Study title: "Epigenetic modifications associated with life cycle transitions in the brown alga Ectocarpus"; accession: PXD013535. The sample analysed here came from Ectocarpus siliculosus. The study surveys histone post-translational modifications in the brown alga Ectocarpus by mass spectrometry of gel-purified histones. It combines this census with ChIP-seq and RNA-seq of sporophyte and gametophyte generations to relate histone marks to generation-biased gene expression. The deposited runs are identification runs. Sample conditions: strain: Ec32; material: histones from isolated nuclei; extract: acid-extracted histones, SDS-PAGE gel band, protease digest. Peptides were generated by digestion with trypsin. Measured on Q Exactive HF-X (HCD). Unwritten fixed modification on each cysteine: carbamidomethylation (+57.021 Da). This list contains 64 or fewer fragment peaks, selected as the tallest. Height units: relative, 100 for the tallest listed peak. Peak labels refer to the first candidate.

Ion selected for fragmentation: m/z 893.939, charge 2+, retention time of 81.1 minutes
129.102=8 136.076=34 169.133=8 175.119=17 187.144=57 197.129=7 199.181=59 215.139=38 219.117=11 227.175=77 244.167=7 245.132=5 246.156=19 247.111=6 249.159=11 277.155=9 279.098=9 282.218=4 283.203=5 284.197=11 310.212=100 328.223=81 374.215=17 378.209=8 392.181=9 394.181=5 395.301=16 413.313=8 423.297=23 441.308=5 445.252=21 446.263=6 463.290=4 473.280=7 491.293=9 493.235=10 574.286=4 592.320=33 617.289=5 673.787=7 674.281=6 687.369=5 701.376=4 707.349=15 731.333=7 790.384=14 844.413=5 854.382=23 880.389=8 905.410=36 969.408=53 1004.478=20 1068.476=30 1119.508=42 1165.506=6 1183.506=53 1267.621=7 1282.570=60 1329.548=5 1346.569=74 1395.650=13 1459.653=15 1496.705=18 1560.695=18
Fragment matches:
- y1 +R, 175.119
- y2 +A, 246.156
- y3 +Q, 374.215
- y4 +A, 445.252
- y5 +F, 592.320
- y6 +D, 707.349
- y7 +M(ox), 854.382
- y8 +D, 969.408
- y9 +V, 1068.476
- y10 +D, 1183.506
- y11 +Y, 1346.569
- y11^2, 673.787
- y12 +I, 1459.653
- y13 +T, 1560.695
- b2 +IL, 227.175
- b3 +T, 328.223
- b4 +I, 441.308
- y7-CH4SO, 790.384
- y8-CH4SO, 905.410
- y9-CH4SO, 1004.478
- y10-CH4SO, 1119.508
- y11-CH4SO, 1282.570
- y11-NH3, 1329.548
- y13-CH4SO, 1496.705
- b3-H2O, 310.212
- b4-H2O, 423.297
- b12-H2O, 1395.650
- a2, 199.181
- a4, 413.313
- int. LT-CO, 187.144
- int. LT-H2O, 197.129
- int. LT, 215.139
- int. IY-CO, 249.159
- int. IY, 277.155
- int. YD, 279.098
- int. IYD, 392.181
- imm Y, 136.076
Proposed peptides:
  ILTIYDVDM(ox)DFAQAR (confidence 99%)
Modified residues: oxidation on M9 | Formula: C79H123N19O26S | Monoisotopic mass: 1785.8607 Da | Share of listed intensity explained: 86% | Bonds covered: 13 of 14 | Protein match: NADH dehydrogenase (Ubiquinone) (NDA, D7FPR2) | Location: 38-52 | Measured neutral mass: 1785.863 Da | Order not fixed by the main ion series: none